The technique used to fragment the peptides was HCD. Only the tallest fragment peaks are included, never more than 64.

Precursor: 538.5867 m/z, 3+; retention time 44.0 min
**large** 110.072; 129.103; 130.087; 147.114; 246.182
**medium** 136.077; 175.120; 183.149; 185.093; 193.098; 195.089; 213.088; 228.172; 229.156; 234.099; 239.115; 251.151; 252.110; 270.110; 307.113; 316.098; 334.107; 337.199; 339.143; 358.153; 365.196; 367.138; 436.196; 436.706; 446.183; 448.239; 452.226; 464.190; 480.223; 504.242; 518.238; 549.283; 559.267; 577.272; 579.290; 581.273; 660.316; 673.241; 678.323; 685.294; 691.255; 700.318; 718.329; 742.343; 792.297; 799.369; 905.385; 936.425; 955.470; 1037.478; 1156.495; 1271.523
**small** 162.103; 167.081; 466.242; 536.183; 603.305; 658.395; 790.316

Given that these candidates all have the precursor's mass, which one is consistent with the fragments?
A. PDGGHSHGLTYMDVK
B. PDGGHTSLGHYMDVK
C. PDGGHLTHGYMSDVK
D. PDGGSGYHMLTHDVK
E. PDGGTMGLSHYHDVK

Candidate C: PDGGHLTHGYMSDVK. Matched b and y ion counts: 6 for A, 6 for B, 14 for C, 4 for D and 4 for E.

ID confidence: 99%
Ions assigned:
m/z 147.114: y1
m/z 246.182: y2
m/z 448.239: y4
m/z 742.343: y6
m/z 799.369: y7
m/z 936.425: y8
m/z 1037.478: y9
m/z 213.088: b2
m/z 270.110: b3
m/z 464.190: b5
m/z 577.272: b6
m/z 678.323: b7
m/z 436.706: b9^2+
m/z 518.238: b10^2+
m/z 129.103: y1-H2O
m/z 130.087: y1-NH3
m/z 228.172: y2-H2O
m/z 229.156: y2-NH3
m/z 446.183: b5-H2O
m/z 559.267: b6-H2O
m/z 660.316: b7-H2O
m/z 185.093: a2
m/z 436.196: a5
m/z 549.283: a6
m/z 195.089: internal-GH
m/z 239.115: internal-TH
m/z 251.151: internal-HL
m/z 252.110: internal-GGH
m/z 316.098: internal-MSD-H2O
m/z 334.107: internal-MSD
m/z 358.153: internal-HGY
m/z 365.196: internal-GGHL
m/z 367.138: internal-DGGH
m/z 110.072: immonium H
m/z 136.077: immonium Y